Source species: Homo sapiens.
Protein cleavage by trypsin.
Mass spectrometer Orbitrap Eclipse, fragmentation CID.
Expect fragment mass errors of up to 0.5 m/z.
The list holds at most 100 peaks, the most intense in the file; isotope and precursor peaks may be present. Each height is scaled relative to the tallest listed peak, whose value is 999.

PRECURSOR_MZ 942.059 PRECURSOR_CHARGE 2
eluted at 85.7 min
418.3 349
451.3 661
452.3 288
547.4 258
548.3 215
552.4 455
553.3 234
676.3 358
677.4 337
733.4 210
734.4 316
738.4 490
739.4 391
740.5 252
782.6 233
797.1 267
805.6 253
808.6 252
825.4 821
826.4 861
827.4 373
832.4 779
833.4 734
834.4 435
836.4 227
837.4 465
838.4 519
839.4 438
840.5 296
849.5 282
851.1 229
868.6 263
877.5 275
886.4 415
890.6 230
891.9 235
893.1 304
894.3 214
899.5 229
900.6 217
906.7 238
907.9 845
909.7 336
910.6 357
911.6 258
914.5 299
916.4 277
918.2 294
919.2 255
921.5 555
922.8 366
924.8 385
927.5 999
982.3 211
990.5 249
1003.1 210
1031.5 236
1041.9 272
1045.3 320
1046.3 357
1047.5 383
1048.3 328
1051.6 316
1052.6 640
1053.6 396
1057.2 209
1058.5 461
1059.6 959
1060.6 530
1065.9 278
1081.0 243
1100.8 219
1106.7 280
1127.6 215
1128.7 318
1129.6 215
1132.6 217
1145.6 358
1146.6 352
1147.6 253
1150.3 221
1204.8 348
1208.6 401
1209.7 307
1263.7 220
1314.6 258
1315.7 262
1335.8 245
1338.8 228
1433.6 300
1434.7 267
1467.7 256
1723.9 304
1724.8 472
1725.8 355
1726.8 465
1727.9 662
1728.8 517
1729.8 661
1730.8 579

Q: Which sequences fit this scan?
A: (tmtpro)-LEEGVLLSWTK(tmtpro) [near certain, 99%]

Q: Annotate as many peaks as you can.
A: b1 (418.3) | y1 (451.3) | b2 (547.4) | y2 (552.4) | b3 (676.3) | b4 or y10^2 (733.4) | y3 (738.4) | y4 (825.4) | b5 (832.4) | b6-H2O (927.5) | y6 (1051.6) | b8-H2O (1127.6) | b8 (1145.6)

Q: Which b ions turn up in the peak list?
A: b1, b2, b3, b5 and b8.

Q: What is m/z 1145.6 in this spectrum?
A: The signal at m/z 1145.6 corresponds to b8, namely the first 8 residues (LEEGVLLS), charge 1+.

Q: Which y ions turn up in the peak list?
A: y1, y2, y3, y4 and y6.

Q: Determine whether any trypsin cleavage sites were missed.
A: None were missed.